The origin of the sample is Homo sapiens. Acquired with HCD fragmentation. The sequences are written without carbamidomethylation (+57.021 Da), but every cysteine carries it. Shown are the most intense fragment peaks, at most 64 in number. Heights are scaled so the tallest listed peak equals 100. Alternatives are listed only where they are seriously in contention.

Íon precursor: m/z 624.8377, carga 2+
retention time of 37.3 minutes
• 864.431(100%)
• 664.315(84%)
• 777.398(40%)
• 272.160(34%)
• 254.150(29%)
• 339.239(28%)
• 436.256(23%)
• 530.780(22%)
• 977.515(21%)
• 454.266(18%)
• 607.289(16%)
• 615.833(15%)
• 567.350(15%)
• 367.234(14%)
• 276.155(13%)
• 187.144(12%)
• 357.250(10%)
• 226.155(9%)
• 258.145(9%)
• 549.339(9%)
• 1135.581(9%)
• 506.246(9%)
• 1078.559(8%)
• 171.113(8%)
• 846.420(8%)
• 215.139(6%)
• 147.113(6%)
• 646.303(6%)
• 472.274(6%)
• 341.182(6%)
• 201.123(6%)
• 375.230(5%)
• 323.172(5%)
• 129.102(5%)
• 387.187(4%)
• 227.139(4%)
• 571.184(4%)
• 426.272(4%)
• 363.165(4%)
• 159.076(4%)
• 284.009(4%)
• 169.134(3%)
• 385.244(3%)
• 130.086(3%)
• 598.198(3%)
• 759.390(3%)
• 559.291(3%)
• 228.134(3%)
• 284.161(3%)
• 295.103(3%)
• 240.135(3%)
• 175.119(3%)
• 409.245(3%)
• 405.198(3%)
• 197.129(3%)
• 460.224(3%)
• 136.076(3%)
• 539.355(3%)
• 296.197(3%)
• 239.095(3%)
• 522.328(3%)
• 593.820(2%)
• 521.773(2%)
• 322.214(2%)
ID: LGTLSLGTTEEK (prob. 99%)
Precursor error: -0.0 ppm; Share of listed intensity explained: 79%; Protein: NCK-interacting protein with SH3 domain (NCKIPSD, Q9NZQ3); Precursor neutral mass: 1247.661 Da; Residues whose order the peaks leave open: none
Ions assigned: 864.43 y8, 664.32 y6, 777.40 y7, 272.16 b3, 254.15 b3-H2O, 530.78 y10-H2O^2, 977.52 y9, 454.27 b5-H2O, 607.29 y5, 615.83 p-H2O^2, 567.35 b6-H2O, 367.23 b4-H2O, 276.16 y2, 187.14 internal TL-CO, 357.25 a4, 258.15 y2-H2O, 1135.58 y11, 506.25 y4, 1078.56 y10, 171.11 b2, 846.42 y8-H2O, 215.14 internal TL, 147.11 y1, 646.30 y6-H2O, 472.27 b5, 201.12 internal LS, 129.10 y1-H2O, 387.19 y3-H2O, 159.08 internal GT, 385.24 b4, 130.09 y1-NH3, 759.39 y7-H2O, 559.29 y11-H2O^2, 405.20 y3, 197.13 internal TL-H2O